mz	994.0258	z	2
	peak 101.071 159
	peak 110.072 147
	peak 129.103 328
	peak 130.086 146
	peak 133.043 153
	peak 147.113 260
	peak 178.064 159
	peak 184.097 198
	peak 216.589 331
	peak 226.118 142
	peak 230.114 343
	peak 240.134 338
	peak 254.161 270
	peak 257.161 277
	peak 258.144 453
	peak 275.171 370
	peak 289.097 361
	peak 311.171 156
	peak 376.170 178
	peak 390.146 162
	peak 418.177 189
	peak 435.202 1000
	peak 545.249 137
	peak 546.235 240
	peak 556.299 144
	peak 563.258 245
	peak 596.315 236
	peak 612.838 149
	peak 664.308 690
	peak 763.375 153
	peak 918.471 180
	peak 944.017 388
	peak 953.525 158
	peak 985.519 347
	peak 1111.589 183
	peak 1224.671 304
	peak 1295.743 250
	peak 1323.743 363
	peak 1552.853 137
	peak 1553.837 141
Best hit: RPNK(+100.02)PLFTGLVTQC(+57.02)QK (firm, 99%)
Elemental formula: C87H143N25O26S | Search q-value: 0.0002 | Source protein: NAD(P)H-hydrate epimerase (Naxe, Q8K4Z3) | Protein positions: 139-154 | Observed mass: 1986.037 Da
Peak identities: 101.071 imm(Q), 129.103 y1-H2O, 130.086 y1-NH3, 133.043 imm(C(cam)), 147.113 y1, 230.114 internal-TQ, 254.161 b2, 257.161 y2-H2O, 258.144 y2-NH3, 275.171 y2, 289.097 internal-QC(+57.02), 390.146 internal-TQC(+57.02), 418.177 y3-NH3, 435.202 y3, 545.249 y4-H2O, 546.235 y4-NH3, 556.299 b9^2, 563.258 y4, 596.315 b4, 612.838 b10^2, 664.308 y5, 763.375 y6, 953.525 b7, 985.519 precursor-NH3^2, 1111.589 b9, 1224.671 b10, 1295.743 a11, 1323.743 b11, 1552.853 b13

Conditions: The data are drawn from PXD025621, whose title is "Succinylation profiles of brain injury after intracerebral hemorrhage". Organism of origin: Mus musculus. Sample details: strain: C57BL/6; material: brain tissue; treatment: sham (saline injection); time: 3 days after surgery; extract: succinyllysine-enriched peptides. Proteins were digested with trypsin. Instrument = Q Exactive HF; fragmentation = HCD.